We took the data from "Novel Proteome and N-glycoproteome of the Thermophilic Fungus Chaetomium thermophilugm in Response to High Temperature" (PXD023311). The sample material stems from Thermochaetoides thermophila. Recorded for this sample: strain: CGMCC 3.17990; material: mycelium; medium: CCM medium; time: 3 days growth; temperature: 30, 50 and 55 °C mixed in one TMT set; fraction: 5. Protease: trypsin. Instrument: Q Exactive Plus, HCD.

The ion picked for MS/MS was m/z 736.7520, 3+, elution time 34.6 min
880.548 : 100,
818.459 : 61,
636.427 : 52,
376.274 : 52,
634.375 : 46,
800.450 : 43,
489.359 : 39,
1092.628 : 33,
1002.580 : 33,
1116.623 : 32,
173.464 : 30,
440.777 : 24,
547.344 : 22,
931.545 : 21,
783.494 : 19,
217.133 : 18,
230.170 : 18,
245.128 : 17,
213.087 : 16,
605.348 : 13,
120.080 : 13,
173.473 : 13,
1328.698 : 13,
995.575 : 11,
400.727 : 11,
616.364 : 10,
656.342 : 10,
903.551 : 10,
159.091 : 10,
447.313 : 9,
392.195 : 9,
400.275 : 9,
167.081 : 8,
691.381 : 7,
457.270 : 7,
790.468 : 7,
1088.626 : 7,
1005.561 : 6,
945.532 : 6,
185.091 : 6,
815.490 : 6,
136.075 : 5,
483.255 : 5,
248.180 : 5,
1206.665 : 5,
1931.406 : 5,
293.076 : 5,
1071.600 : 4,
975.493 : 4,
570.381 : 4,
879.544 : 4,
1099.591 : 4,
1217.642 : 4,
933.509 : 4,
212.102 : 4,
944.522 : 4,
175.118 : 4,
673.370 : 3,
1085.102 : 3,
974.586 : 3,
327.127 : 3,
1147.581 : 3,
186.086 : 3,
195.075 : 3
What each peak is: y1 (376.274) | y2 (489.359) | y3 (636.427) | y4 (783.494) | y5 (880.548) | y5++ (440.777) | y6 (995.575) | y7 (1092.628) | y8 (1206.665) | b2 (400.275) | b3 (547.344) | b4 (634.375) | b6 (818.459) | b7 (931.545) | b8 (1002.580) | b9 (1116.623) | b11 (1328.698) | b4-H2O (616.364) | b6-H2O (800.450) | b9-NH3 (1099.591) | a6 (790.468) | a7 (903.551) | a8 (974.586) | a9 (1088.626) | int SP-H2O (167.081) | int SP (185.091) | int AN (186.086) | int NP (212.102) | int PD (213.087) | int PF-CO (217.133) | int PF (245.128) | int NPD (327.127) | int PFF (392.195) | int PSIAN (483.255) | immonium F (120.080) | whole tag (230.170)
Best candidate: [+229.1629]-GLFSPSIANPDPFFLK[+229.1629] - confident
Modified residues: a TMT 6/10/11-plex tag on the N-terminus and a TMT 6/10/11-plex tag on K16
Molecular formula: C101[13C]8H164N20[15N]2O26
Bonds covered: 13 of 15
Order taken from the database: G1-L2, P5-S6